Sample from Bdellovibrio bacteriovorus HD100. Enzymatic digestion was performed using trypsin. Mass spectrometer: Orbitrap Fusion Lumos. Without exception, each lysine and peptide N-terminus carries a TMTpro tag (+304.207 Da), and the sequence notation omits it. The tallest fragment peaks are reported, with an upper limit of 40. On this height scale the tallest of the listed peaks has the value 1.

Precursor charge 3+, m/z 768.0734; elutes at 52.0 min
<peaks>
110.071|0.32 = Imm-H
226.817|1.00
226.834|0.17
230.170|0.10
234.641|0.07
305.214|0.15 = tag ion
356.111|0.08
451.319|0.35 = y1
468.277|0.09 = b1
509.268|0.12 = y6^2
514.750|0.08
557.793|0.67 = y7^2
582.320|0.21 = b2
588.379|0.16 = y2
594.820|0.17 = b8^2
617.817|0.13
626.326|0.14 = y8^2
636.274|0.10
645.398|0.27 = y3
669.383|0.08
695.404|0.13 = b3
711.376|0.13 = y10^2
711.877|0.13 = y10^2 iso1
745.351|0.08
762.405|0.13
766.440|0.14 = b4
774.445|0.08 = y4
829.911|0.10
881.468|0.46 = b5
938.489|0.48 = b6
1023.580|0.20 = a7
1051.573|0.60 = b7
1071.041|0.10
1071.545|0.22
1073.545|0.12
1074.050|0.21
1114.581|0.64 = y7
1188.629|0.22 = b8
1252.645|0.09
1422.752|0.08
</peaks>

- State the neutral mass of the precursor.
  The neutral mass is 2301.198 Da, from (m/z − 1.00728) × 3.

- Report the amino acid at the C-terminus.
  K = lysine.

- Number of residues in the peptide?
  Peptide length = 15 residues.

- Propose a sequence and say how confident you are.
  YNLADGIHPNEEGHK, 99%

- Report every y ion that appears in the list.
  y1, y2, y3, y4, y6, y7, y8 and y10.

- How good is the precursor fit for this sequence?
  The calculated m/z is 768.0739, so the error is -0.7 ppm.